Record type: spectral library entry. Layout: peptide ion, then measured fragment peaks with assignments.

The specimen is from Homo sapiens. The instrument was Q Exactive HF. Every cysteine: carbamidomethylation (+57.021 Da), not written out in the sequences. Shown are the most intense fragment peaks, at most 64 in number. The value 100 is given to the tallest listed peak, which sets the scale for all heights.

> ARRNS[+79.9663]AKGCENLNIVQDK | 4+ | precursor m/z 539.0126
102.0555, 23 E immonium
110.0715, 32
115.0867, 15
129.1023, 94 y1-H2O
130.0864, 18 y1-NH3
133.0429, 14 C(cam) immonium
136.0757, 17
141.1022, 18
147.1127, 36 y1
169.0971, 27
175.1194, 19
200.1394, 39 int AK
226.0827, 16 int EN-H2O
228.1342, 53 int NL
244.0929, 20 int EN
262.1393, 39 y2
284.1593, 24 b5-H3PO4++
300.0630, 16
302.0594, 14
307.1421, 15
356.5199, 35
372.1875, 30 y3-H2O
373.1709, 62 y3-NH3
389.1779, 30
389.6908, 22
390.1979, 48 y3
394.1746, 14
403.8555, 16
409.5307, 31
412.5185, 24
436.5140, 17
442.1909, 20 b11+++
442.8568, 17
464.8794, 18
465.2123, 19
485.6036, 18
489.2667, 100 y4
496.5956, 29
505.9361, 17
506.9375, 44
525.2685, 18
534.2747, 15
534.9125, 15
556.7704, 25 b10-H3PO4++
567.3112, 15 b5-H3PO4
574.2597, 16
583.2642, 55
602.3496, 57 y5
605.2816, 26
605.7634, 41 b10++
613.7927, 87 b11-H3PO4++
623.2986, 14
630.8312, 15
654.2695, 24 b11-NH3++
662.7808, 88 b11++
670.3379, 28 b12-H3PO4++
681.3229, 26
699.3669, 23 y6-NH3
716.3916, 71 y6
718.8439, 16
719.3258, 15 b12++
727.3571, 42 b13-H3PO4++
776.3458, 26 b13++
778.3751, 39
Reliability: 0.99